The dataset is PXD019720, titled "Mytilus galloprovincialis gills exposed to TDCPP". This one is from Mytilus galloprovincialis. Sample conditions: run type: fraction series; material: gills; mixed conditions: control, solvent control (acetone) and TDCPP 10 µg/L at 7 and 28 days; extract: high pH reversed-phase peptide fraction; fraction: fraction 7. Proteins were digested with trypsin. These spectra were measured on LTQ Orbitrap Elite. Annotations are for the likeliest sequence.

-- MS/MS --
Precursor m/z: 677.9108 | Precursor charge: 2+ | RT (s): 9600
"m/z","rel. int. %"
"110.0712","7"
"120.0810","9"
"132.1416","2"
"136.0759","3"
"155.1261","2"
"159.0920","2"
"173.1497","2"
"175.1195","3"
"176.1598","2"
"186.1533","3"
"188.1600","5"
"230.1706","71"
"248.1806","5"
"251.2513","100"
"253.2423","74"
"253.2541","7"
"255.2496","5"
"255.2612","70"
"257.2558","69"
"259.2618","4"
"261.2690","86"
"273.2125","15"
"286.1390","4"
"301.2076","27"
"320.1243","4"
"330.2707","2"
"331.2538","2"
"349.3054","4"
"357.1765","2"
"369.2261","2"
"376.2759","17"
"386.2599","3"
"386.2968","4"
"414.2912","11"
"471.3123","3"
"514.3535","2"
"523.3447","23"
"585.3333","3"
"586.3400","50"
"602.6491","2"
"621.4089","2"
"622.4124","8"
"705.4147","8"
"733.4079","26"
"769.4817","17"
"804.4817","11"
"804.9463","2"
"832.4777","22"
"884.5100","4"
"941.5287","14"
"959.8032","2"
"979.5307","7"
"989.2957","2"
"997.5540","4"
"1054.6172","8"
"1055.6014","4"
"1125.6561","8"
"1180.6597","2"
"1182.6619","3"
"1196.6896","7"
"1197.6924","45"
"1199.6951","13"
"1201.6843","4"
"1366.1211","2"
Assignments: y_1 +K[+229.1629] (376.2759) | y_2 +F (523.3447) | y_3 +V (622.4124) | y_4 +F (769.4817) | y_5 +D (884.5100) | y_6 +G (941.5287) | y_7 +L (1054.6172) | b_1 +[+229.1629]-A (301.2076) | b_2 +L (414.2912) | b_3 +G (471.3123) | b_4 +D (586.3400) | b_5 +F (733.4079) | b_6 +V (832.4777) | a_1 (273.2125) | a_2 (386.2968) | a_5 (705.4147) | a_6 (804.4817) | int LGD (286.1390) | int GDF (320.1243) | Imm-F (120.0810) | cleaved tag (230.1706)
Top hit: [+229.1629]-ALGDFVFK[+229.1629] - 0.99
Elemental formula: C60[13C]8H105N11[15N]2O15; Calculated mass: 1353.8062 Da; Backbone bonds with an ion: 7 of 7; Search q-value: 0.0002; Species: Mytilus galloprovincialis; Measured neutral mass: 1353.807 Da